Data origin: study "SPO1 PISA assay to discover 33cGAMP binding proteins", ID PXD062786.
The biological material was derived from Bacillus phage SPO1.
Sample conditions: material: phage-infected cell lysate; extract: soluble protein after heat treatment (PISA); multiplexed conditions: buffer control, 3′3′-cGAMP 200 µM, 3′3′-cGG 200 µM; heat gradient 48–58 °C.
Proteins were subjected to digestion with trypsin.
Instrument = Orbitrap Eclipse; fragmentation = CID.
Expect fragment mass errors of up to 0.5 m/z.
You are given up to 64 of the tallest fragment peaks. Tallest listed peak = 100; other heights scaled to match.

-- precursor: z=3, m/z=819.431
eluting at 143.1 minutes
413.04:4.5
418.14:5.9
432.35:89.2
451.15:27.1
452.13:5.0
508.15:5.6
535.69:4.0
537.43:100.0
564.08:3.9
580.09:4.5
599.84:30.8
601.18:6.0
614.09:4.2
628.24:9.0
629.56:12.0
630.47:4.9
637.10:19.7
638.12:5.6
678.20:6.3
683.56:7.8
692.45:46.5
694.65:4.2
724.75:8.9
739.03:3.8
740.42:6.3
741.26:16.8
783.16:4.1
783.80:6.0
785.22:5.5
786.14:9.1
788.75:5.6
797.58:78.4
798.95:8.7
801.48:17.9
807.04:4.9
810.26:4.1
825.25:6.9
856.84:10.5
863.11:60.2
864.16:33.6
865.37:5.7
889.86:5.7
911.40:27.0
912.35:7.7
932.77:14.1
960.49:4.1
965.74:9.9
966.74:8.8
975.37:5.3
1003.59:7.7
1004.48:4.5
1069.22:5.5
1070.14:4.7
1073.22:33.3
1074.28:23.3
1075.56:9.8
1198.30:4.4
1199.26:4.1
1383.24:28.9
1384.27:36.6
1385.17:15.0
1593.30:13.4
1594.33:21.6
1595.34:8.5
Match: [+304.2071]-IFIM[+15.9949]DEEGQPLPEGEK[+304.2071] [very high, 99%]
Monoisotopic mass: 2455.2802 Da | Matched intensity: 56% | Bond coverage: 12 of 15 | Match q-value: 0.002 | Observed mass: 2455.271 Da | Specificity: one end was not made by the enzyme | Residues the ladder does not order: F2-I3, D5-E6, P12-E13
Peak assignments: 432.35: y5^2+, 797.58: b11^2+, 863.11: y5, 692.45: b9^2+, 864.16: y5 isotope, 1073.22: y7, 599.84: b7^2+, 1383.24: b9, 451.15: y1, 1074.28: y7 isotope, 637.10: y3, 741.26: b10^2+, 629.56: y9^2+, 628.24: b8^2+, 825.25: b4, 678.20: b3, 601.18: y8^2+, 418.14: b1, 889.86: y13^2+, 638.12: y3 isotope, 1069.22: b6, 452.13: y1 isotope, 580.09: y2, 1198.30: b7, 1199.26: b7 isotope